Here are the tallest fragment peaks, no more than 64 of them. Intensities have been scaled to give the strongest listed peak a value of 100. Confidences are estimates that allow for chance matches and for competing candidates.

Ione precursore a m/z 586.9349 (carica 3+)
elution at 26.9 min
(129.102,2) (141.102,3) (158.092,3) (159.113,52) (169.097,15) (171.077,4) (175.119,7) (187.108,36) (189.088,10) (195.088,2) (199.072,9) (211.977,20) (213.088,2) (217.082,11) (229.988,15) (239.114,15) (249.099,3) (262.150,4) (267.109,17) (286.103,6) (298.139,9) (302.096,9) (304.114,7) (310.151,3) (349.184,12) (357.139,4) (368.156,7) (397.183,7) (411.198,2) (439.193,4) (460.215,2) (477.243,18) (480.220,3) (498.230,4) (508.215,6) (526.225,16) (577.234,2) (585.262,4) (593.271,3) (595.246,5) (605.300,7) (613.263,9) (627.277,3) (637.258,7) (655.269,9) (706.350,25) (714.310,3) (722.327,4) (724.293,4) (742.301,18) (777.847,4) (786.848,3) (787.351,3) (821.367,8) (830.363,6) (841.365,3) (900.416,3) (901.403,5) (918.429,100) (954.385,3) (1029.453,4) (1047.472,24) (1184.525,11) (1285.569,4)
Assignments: 158.092 is y1-NH3+; 159.113 is a2+; 169.097 is b2-H2O+; 175.119 is y1+; 187.108 is b2+; 189.088 is int SE-CO; 199.072 is int SE-H2O; 213.088 is int PD; 217.082 is int SE; 239.114 is int TH; 249.099 is int HE-H2O; 262.150 is y2+; 267.109 is int HE; 286.103 is int SES-H2O; 298.139 is b3-H2O+; 304.114 is int SES; 310.151 is int ATH; 349.184 is y3+; 368.156 is int THE; 397.183 is int SATH; 439.193 is int ATHE; 460.215 is y4-NH3+; 477.243 is y4+; 605.300 is y5+; 706.350 is y6+; 722.327 is y13++; 777.847 is y14-H2O++; 786.848 is y14++; 787.351 is y14++ M+1; 821.367 is y7+; 830.363 is y15++; 841.365 is b8+; 900.416 is y8-H2O+; 901.403 is y8-NH3+; 918.429 is y8+; 1029.453 is y9-H2O+; 1047.472 is y9+; 1184.525 is y10+; 1285.569 is y11+
Shortlist:
#1 VSESATHEPDTQQSSR (99%)
Modified residues: none
Formula: C69H111N23O31
Bond coverage: 14 of 15
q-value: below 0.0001
Taxon: Leishmania tarentolae

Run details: Organisms in this study: Leishmania tarentolae and Trypanosoma cruzi cruzi. Protease for the digest: trypsin. Recorded with HCD fragmentation (instrument: Q Exactive).